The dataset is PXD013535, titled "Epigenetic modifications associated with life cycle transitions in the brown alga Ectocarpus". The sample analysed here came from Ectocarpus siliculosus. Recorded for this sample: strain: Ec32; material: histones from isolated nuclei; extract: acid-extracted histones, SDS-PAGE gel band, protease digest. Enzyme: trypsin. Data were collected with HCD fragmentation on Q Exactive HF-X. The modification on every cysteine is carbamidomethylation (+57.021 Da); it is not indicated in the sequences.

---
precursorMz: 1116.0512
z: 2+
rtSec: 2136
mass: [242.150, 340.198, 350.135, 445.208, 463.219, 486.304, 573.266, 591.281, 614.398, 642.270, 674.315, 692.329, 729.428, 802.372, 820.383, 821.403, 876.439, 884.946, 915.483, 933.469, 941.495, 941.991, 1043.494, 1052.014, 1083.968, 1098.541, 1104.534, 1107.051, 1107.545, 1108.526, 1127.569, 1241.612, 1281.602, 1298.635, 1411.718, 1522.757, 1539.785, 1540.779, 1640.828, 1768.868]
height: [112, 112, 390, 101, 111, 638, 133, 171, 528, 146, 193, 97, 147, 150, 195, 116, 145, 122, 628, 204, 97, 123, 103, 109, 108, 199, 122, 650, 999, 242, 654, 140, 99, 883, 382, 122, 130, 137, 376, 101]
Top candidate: EGYLQTQIGNPDGEDKPNKK
Certainty: very high, 99%
Molecular formula: C95H151N27O35
Monoisotopic mass: 2230.0866 Da
Matched intensity: 90%
Bonds covered: 12 of 19
Protein: fructose-bisphosphate aldolase (Esi_0138_0072, D7FJY2)
Position in protein: 265-284
Organism: Ectocarpus siliculosus
Measured neutral mass: 2230.088 Da
Stretches of unproven order: E1-Y3, P11-D12, G13-E14, P17-K20
Fragment ions:
- int. LQ, 242.150
- int. KPN, 340.198
- b3, 350.135
- b4-H2O, 445.208
- b4, 463.219
- y4, 486.304
- b5-H2O, 573.266
- b5, 591.281
- y5, 614.398
- int. PDGEDK, 642.270
- b6-H2O, 674.315
- b6, 692.329
- y6, 729.428
- b7-H2O, 802.372
- b7, 820.383
- y16-NH3²⁺, 876.439
- y16²⁺, 884.946
- y8, 915.483
- b8, 933.469
- y17²⁺, 941.495
- y17²⁺ isotope, 941.991
- b10, 1104.534
- precursor-H2O²⁺, 1107.051
- precursor-NH3²⁺, 1107.545
- y10, 1127.569
- y11, 1241.612
- y12-NH3, 1281.602
- y12, 1298.635
- y13, 1411.718
- y14-NH3, 1522.757
- y14, 1539.785
- y14 isotope, 1540.779
- y15, 1640.828